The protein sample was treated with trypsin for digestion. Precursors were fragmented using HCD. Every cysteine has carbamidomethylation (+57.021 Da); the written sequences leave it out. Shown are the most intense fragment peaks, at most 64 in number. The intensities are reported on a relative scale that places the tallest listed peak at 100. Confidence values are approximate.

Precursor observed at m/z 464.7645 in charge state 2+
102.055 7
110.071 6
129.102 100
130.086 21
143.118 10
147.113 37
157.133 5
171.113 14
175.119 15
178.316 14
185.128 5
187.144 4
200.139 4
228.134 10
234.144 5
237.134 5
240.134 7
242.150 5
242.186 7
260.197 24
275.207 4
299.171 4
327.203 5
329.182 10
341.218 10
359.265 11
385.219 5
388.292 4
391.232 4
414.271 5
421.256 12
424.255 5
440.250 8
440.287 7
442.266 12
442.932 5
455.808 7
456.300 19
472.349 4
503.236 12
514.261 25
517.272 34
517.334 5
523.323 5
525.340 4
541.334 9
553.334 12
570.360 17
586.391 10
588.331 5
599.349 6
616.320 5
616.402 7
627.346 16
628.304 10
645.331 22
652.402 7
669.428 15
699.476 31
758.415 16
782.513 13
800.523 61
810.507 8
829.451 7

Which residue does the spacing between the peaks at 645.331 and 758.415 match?
The separation is 113.084, consistent with leucine or isoleucine (L/I) at residue mass 113.084.

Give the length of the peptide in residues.
The peptide has 9 residues.

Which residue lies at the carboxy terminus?
The residue is arginine (R).

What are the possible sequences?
{"VALQGGIDR": "99%"}

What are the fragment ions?
517.272 -> y5, 645.331 -> y6, 758.415 -> y7, 175.119 -> y1, 171.113 -> b2, 628.304 -> y6-NH3, 143.118 -> a2, 829.451 -> y8, 385.219 -> y3-H2O
Likely interfering peptide: KTLNIVLK, 2+, precursor 464.81. Ions: 147.113 -> y1, 260.197 -> y2, 359.265 -> y3, 472.349 -> y4, 570.360 -> b5, 586.391 -> y5, 669.428 -> b6, 699.476 -> y6, 782.513 -> b7, 800.523 -> y7